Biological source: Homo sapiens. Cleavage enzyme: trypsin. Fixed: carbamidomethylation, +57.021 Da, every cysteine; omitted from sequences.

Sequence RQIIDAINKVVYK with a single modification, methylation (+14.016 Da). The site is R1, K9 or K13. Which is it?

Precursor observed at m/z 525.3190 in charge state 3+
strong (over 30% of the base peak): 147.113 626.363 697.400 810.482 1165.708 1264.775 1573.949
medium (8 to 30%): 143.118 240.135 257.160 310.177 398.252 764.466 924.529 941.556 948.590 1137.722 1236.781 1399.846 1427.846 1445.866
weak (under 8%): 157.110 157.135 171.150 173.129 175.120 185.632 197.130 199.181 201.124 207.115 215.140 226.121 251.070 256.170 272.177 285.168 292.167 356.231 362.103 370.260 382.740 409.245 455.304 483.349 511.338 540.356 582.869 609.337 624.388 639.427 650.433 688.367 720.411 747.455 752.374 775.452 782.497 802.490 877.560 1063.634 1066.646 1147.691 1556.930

Ion evidence (y(1) at 147.113, b(10) at 1165.708 and b(11) at 1264.775) fits K9, not K13. Modification at K9 explains b(5) at 626.363, b(6) at 697.400 and b(7) at 810.482; modification at R1 does not. The position is K9, as in RQIIDAINK[Methyl]VVYK.

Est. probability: 0.90
Peak assignments:
147.113 → y(1)
310.177 → y(2)
409.245 → y(3)
650.433 → y(5)
764.466 → y(6)
382.740 → y(6)^2
877.560 → y(7)
948.590 → y(8)
285.168 → b(2)
398.252 → b(3)
511.338 → b(4)
256.170 → b(4)^2
626.363 → b(5)
697.400 → b(6)
810.482 → b(7)
924.529 → b(8)
1066.646 → b(9)
1165.708 → b(10)
1264.775 → b(11)
1427.846 → b(12)
292.167 → y(2)-H2O
1399.846 → y(12)-H2O
609.337 → b(5)-NH3
1147.691 → b(10)-H2O
624.388 → b(11)-NH3^2
370.260 → a(3)
1236.781 → a(11)
1573.949 → parent
257.160 → internal NK[Methyl]
356.231 → internal NK[Methyl]V